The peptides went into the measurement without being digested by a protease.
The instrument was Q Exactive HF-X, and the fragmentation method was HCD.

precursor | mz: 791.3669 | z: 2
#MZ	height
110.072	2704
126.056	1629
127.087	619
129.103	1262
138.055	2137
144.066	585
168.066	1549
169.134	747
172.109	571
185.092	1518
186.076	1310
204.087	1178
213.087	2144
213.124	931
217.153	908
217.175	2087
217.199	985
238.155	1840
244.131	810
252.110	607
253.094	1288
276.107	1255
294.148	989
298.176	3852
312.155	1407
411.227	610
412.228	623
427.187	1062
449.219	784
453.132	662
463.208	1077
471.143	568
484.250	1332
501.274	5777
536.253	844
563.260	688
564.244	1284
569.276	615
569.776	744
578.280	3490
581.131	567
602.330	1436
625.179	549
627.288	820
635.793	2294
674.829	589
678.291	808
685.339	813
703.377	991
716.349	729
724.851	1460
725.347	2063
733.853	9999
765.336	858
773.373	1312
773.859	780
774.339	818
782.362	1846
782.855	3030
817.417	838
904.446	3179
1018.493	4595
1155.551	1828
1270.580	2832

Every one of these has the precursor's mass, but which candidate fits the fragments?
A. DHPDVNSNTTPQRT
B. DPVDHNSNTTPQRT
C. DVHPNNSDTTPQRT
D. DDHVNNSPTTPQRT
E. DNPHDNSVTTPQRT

Candidate B, DPVDHNSNTTPQRT. b and y ions matched in the spectrum: 10 for A, 17 for B, 6 for C, 4 for D and 4 for E.

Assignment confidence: near certain, 99%
Peak assignments: 110.072 (Imm-H); 185.092 (a_2); 213.087 (b_2); 252.110 (int HN); 253.094 (int DH); 294.148 (b_3-H2O); 312.155 (b_3); 427.187 (b_4); 484.250 (y_4-NH3); 501.274 (y_4); 563.260 (int PVDHN); 564.244 (b_5); 569.276 (y_10-H2O++); 569.776 (y_10-NH3++); 578.280 (y_10++); 602.330 (y_5); 627.288 (y_11-NH3++); 635.793 (y_11++); 678.291 (b_6); 685.339 (y_12++); 703.377 (y_6); 724.851 (y_13-H2O++); 725.347 (y_13-NH3++); 733.853 (y_13++); 782.362 (prec-H2O++); 782.855 (prec-NH3++); 817.417 (y_7); 904.446 (y_8); 1018.493 (y_9); 1155.551 (y_10); 1270.580 (y_11)